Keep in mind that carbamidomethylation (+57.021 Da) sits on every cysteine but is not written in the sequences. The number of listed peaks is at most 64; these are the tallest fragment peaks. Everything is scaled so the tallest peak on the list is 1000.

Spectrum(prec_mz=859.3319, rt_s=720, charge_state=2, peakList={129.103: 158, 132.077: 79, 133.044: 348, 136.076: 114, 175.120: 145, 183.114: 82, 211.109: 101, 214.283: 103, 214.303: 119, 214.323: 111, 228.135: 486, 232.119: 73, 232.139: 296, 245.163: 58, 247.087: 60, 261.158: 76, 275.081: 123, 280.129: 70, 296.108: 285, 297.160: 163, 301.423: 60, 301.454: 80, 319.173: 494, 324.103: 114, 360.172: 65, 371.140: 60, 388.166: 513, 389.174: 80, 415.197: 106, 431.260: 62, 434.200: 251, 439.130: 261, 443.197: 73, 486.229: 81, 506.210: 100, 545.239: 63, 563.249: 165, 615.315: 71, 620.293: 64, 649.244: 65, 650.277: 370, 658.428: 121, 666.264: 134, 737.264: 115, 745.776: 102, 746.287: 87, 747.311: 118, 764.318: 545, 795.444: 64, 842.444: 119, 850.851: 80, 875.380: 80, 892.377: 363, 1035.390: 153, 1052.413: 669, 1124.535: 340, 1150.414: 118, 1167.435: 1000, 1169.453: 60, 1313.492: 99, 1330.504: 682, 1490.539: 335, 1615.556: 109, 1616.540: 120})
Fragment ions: 175.12 [y1], 232.14 [y2], 319.17 [y3], 434.20 [y4], 563.25 [y5], 650.28 [y6], 764.32 [y7], 892.38 [y8], 1052.41 [y9], 1167.44 [y10], 1330.50 [y11], 1490.54 [y12], 745.78 [y12++], 228.14 [b2], 388.17 [b3], 666.26 [b5], 545.24 [y5-H2O], 1035.39 [y9-NH3], 1150.41 [y10-NH3], 1313.49 [y11-NH3], 737.26 [y12-NH3++], 211.11 [b2-NH3], 371.14 [b3-NH3], 360.17 [a3], 247.09 [internal-NC-CO], 275.08 [internal-NC], 296.11 [internal-CY-CO], 324.10 [internal-CY], 439.13 [internal-CYD], 133.04 [imm(C(cam))], 136.08 [imm(Y)]
Leading candidate: LNCYDCQNSEDSGR 0.99
Elemental formula: C65H100N22O29S2
Calculated monoisotopic mass: 1716.6468 Da
Error: +1.4 ppm
Cleavages seen: 12 of 13
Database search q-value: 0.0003
From protein: Uncharacterized protein LOC566752 precursor (si:dkey-102g19.3, A0AB13A3T4)
Residues: 18-31
Termini: one end was not made by the enzyme
Stretches of unproven order: L1-N2

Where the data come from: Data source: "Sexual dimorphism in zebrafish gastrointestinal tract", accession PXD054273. The biological material was derived from Danio rerio. Sample details: material: gastrointestinal tract. Peptides were generated by digestion with trypsin. Spectra were recorded on Q Exactive HF using HCD fragmentation.